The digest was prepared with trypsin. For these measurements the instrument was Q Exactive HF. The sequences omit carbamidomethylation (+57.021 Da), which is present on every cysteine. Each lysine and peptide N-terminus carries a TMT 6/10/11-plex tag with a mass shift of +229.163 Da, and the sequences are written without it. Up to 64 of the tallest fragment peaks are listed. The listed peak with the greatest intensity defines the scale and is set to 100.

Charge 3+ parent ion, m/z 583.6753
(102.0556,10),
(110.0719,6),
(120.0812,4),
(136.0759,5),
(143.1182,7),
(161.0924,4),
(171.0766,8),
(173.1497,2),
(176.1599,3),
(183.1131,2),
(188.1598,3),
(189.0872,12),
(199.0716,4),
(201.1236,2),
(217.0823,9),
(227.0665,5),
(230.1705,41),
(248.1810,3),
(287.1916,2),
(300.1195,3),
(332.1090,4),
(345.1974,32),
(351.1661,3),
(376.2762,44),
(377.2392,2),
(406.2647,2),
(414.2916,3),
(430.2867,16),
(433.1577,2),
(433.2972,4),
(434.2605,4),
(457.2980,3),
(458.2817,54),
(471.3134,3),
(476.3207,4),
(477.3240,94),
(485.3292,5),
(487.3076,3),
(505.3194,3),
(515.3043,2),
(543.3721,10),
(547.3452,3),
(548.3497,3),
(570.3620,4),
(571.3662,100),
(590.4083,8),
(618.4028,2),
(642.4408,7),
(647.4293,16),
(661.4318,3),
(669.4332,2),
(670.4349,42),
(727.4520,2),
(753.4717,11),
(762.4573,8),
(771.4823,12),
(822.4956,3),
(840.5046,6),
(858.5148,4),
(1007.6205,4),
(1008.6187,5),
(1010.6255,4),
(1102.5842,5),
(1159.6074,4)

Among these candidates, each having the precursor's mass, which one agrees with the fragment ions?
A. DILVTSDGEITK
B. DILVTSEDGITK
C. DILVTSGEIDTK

B (DILVTSEDGITK). Looking at matched b and y ions, we get 10 for A, 13 for B and 8 for C.

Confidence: 0.99
Peak assignments: 102.0556 is immonium E; 161.0924 is TS-CO internal; 171.0766 is TS-H2O internal; 183.1131 is VT-H2O internal; 189.0872 is TS internal; 199.0716 is SE-H2O internal; 201.1236 is VT internal; 217.0823 is SE internal; 230.1705 is tag ion; 287.1916 is y3-NH3^2; 332.1090 is SED internal; 345.1974 is b1; 376.2762 is y1; 430.2867 is a2; 433.1577 is TSED internal; 458.2817 is b2; 477.3240 is y2; 543.3721 is a3; 571.3662 is b3; 590.4083 is y3; 642.4408 is a4; 647.4293 is y4; 670.4349 is b4; 753.4717 is b5-H2O; 762.4573 is y5; 771.4823 is b5; 840.5046 is b6-H2O; 858.5148 is b6; 1102.5842 is b8; 1159.6074 is b9